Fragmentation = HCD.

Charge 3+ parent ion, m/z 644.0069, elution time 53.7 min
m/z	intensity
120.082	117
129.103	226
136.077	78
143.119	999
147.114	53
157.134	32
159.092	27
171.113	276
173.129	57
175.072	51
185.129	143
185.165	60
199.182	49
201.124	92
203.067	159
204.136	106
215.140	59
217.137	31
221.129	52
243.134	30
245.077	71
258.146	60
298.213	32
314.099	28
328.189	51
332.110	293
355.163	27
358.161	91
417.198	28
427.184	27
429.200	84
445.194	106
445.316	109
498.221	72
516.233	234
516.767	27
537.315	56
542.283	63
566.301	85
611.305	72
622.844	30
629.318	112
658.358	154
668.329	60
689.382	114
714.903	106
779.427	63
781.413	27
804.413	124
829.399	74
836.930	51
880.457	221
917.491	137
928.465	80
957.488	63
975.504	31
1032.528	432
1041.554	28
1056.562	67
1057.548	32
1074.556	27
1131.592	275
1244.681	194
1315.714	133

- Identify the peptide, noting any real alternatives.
  GLSDELALVDLDEDKLKG
Assignment confidence: almost certain

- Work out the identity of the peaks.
  * 143.119 = a2
* 157.134 = int. LA-CO
* 171.113 = b2
* 173.129 = int. LS-CO
* 175.072 = int. SD-CO
* 185.129 = int. LA
* 201.124 = int. LS
* 203.067 = int. SD
* 204.136 = y2
* 215.140 = int. EL-CO
* 243.134 = int. EL
* 245.077 = int. DE
* 258.146 = b3
* 298.213 = int. LAL
* 314.099 = int. SDE-H2O
* 328.189 = int. LVD
* 332.110 = int. SDE
* 355.163 = b4-H2O
* 358.161 = int. DEL
* 429.200 = int. DELA
* 445.194 = int. LSDE
* 445.316 = y4
* 516.767 = y9^2
* 566.301 = y10^2
* 622.844 = y11^2
* 658.358 = y12^2
* 668.329 = b7-H2O
* 689.382 = y6
* 714.903 = y13^2
* 779.427 = y14^2
* 781.413 = b8-H2O
* 804.413 = y7
* 836.930 = y15^2
* 880.457 = y16^2
* 917.491 = y8
* 1032.528 = y9
* 1131.592 = y10
* 1244.681 = y11
* 1315.714 = y12

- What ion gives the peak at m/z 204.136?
  The peak at m/z 204.136 is y2: the last 2 residues (KG), charge 1+.

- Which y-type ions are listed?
  y2, y4, y6, y7, y8, y9, y10, y11, y12, y13, y14, y15 and y16.